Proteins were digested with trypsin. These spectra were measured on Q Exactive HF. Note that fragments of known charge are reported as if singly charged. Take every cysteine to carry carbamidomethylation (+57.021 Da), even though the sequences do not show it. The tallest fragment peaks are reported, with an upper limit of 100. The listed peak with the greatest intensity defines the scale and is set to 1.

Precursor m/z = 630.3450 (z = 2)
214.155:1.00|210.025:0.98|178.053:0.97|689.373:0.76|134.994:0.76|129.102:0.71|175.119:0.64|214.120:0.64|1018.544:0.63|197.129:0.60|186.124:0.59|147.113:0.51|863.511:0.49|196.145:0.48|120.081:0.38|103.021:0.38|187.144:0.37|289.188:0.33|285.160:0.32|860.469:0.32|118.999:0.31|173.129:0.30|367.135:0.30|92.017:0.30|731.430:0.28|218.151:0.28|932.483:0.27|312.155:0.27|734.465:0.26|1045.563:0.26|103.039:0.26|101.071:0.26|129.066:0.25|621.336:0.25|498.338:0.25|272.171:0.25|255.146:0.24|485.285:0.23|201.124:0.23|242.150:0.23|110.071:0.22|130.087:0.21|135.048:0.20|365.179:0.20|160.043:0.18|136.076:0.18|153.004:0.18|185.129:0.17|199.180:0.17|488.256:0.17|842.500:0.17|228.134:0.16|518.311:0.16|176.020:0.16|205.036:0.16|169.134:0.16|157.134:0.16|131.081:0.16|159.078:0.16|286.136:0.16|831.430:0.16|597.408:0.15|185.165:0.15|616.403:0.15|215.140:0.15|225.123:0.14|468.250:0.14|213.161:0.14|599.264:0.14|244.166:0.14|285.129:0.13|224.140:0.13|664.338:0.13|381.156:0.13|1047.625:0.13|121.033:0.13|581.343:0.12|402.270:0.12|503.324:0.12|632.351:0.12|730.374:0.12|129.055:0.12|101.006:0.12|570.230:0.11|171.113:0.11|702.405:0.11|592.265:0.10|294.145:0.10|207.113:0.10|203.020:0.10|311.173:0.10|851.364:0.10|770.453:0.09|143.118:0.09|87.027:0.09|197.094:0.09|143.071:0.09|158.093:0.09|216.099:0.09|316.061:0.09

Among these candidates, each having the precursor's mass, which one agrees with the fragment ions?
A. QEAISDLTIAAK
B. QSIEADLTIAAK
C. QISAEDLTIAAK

Pick C, QISAEDLTIAAK. b and y ions with a match: 7 for A, 8 for B and 10 for C.

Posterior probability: 99%
Annotation: 147.11 = y(1) +K | 218.15 = y(2) +A | 289.19 = y(3) +A | 402.27 = y(4) +I | 503.32 = y(5) +T | 616.40 = y(6) +L | 731.43 = y(7) +D | 860.47 = y(8) +E | 1018.54 = y(10) +SA | 242.15 = b(2) +QI | 129.10 = y(1)-18 | 130.09 = y(1)-17 | 201.12 = y(2)-17 | 224.14 = b(2)-18 | 225.12 = b(2)-17 | 311.17 = b(3)-18 | 312.16 = b(3)-17 | 101.07 = a(1) | 214.16 = a(2) | 621.34 = precursor-18(2+)